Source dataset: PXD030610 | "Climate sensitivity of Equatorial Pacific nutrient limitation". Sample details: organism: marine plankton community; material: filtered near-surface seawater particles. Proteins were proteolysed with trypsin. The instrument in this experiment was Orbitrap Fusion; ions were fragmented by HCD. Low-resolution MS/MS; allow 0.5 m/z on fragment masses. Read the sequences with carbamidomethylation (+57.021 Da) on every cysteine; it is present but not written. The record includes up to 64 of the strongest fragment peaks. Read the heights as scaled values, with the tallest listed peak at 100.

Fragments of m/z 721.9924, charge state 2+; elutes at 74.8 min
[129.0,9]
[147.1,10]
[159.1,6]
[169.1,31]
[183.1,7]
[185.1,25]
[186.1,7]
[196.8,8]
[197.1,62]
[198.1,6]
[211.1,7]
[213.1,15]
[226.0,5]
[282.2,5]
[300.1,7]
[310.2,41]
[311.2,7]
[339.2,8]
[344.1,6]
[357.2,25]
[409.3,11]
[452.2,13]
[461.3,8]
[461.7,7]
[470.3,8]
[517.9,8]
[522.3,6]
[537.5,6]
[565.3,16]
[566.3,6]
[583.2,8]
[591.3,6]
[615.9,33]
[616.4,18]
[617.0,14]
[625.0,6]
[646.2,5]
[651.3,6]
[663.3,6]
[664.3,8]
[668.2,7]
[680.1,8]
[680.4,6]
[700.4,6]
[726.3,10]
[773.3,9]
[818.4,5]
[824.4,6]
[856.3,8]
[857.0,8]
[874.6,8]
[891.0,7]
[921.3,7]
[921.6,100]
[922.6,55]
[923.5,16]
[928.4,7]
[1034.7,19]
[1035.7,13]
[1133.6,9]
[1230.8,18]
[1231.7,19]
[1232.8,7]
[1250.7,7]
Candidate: VLPVIPQLILPIK 99%
Modifications: none; Precursor mass error: +4.6 ppm; Intensity explained: 52%; Bond coverage: 9 of 12; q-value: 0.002; Measured neutral mass: 1441.970 Da; Residues the ladder does not order: V1-L2, Q7-L8, P11-I12
What each peak is: y8 (921.6), y8 M+1 (922.6), b3 (310.2), y11++ (615.9), y3 (357.2), a2 (185.1), y9 (1034.7), y11 (1230.8), y5-H2O (565.3), b2 (213.1), y9 M+1 (1035.7), b4 (409.3), y1 (147.1), y1-H2O (129.0), y4 (470.3), y5 (583.2), y8++ (461.3), y3-H2O (339.2), y9++ (517.9), y7 (824.4), b5 (522.3), a3 (282.2)